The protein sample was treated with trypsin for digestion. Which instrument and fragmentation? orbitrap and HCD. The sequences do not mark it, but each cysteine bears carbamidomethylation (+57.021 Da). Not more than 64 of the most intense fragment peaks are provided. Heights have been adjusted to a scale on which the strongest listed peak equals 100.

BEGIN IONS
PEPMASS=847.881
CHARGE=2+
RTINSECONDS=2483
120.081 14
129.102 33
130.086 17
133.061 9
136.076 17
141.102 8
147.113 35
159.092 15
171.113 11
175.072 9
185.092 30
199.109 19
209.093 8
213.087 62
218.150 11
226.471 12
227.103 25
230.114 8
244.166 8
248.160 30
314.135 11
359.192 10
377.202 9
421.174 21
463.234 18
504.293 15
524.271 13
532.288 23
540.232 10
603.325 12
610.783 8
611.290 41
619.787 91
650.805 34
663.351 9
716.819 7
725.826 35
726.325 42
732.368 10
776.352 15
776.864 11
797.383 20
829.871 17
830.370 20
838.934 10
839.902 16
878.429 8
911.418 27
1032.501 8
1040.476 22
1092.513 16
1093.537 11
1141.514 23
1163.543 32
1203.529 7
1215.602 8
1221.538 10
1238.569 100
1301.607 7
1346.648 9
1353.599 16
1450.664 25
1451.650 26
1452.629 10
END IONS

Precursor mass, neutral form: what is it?
1693.747 Da, the result of (m/z minus 1.00728) times 2.

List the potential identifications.
[Acetyl]-TTPDPTENWSFETK (confident)

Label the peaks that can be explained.
Imm-F (120.08) | y1-H2O (129.10) | y1-NH3 (130.09) | y1 (147.11) | Imm-W (159.09) | internal TP-CO (171.11) | internal PD-CO (185.09) | internal TP (199.11) | internal PD (213.09) | b2-H2O (227.10) | y2 (248.16) | internal TPD (314.14) | y3-H2O (359.19) | y3 (377.20) | y4 (524.27) | internal PDPTE (540.23) | y10-H2O 2+ (610.78) | y10 2+ (619.79) | y12-H2O 2+ (716.82) | y12 2+ (725.83) | y12 2+ 13C (726.33) | y13 2+ (776.35) | y6 (797.38) | y7 (911.42) | y8 (1040.48) | y9 (1141.51) | y10-NH3 (1221.54) | y10 (1238.57) | y11 (1353.60)

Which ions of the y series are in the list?
y1, y2, y3, y4, y6, y7, y8, y9, y10, y11, y12 and y13.

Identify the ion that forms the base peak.
Ion y10 is the peak at m/z 1238.569: the last 10 residues (PTENWSFETK), charge 1+.